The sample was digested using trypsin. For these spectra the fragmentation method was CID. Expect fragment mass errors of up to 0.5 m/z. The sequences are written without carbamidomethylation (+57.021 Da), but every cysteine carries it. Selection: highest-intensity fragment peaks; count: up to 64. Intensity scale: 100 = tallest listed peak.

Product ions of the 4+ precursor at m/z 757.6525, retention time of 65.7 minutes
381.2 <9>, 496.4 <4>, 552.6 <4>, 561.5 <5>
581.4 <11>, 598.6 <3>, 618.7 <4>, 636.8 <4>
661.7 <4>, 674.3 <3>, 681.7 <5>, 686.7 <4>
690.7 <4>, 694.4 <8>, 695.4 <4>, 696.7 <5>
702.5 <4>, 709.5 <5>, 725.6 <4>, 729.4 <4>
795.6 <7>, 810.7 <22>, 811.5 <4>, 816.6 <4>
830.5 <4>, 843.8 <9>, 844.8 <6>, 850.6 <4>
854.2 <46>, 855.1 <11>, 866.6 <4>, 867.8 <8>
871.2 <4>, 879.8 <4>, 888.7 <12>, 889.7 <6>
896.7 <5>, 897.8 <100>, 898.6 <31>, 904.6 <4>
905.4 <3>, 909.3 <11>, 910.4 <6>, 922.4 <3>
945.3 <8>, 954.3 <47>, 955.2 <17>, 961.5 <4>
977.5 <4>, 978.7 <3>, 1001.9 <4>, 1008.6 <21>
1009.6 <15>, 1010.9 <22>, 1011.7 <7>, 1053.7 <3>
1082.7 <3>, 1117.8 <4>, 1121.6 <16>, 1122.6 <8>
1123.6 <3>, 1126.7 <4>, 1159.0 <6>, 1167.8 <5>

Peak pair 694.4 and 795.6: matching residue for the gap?
The distance between the peaks is 101.2, which fits the residue mass of threonine (T), 101.0.

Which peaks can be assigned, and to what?
897.8 [y17++]; 954.3 [y18++]; 854.2 [y16++]; 1010.9 [y19++]; 810.7 [y15++]; 1008.6 [b9]; 1121.6 [b10]; 888.7 [y17-H2O++]; 581.4 [y5]; 909.3 [b8]; 381.2 [y3]; 694.4 [y6]; 795.6 [y7]; 910.4 [b8 iso1]; 896.7 [b16++]; 1167.8 [b22++]; 695.4 [y6 iso1]; 866.6 [y8]

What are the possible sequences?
{"KENEGFGFVIISSLNRPESGATITVPHK": "99%"}

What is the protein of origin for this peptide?
Membrane-associated guanylate kinase, WW and PDZ domain-containing protein 2 (Magi2, Q9WVQ1, Mus musculus), residues 925 to 952 (not unique: other genes encoding it, 2).

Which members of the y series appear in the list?
y3, y5, y6, y7, y8, y15, y16, y17, y18 and y19.